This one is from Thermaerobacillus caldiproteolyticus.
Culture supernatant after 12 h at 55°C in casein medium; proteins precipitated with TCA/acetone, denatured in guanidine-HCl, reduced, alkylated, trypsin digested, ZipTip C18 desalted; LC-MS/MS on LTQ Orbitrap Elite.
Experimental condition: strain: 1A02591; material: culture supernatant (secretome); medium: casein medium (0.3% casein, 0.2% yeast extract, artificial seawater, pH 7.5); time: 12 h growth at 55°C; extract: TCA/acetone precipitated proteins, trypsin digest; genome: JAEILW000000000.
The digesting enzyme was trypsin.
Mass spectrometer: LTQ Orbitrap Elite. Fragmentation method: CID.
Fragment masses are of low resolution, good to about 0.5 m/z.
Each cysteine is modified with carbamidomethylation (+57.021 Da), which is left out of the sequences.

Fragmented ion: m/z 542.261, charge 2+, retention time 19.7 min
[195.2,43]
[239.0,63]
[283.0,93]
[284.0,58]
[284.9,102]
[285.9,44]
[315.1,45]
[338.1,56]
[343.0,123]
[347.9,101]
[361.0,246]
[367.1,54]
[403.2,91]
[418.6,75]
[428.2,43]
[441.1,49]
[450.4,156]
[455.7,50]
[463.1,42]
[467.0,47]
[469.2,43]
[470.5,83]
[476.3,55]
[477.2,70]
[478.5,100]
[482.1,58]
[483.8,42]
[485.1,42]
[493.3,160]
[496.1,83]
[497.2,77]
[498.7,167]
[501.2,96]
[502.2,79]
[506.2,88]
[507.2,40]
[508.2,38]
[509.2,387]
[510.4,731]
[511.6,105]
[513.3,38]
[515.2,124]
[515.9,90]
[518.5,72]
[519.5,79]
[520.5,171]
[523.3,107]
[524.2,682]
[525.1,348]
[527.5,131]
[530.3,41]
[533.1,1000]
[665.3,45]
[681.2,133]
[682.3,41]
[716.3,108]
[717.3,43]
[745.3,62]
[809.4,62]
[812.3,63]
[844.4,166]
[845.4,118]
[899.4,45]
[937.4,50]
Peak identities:
- 403.2: y3
- 450.4: y7++
- 498.7: y8++
- 501.2: y4-NH3
- 533.1: parent-H2O++
- 665.3: y5
- 681.2: b6
- 682.3: b6 M+1
- 809.4: b7
- 812.3: y6
- 899.4: y7
- 937.4: b8
Possible identities:
1) SPSM(ox)FDKQK: 99%
Modifications: oxidation on M4; Elemental formula: C46H74N12O16S; Monoisotopic mass: 1082.5066 Da; Matched intensity: 25%; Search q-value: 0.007; Species: Thermaerobacillus caldiproteolyticus; Measured neutral mass: 1082.507 Da; Order not fixed by the main ion series: F5-D6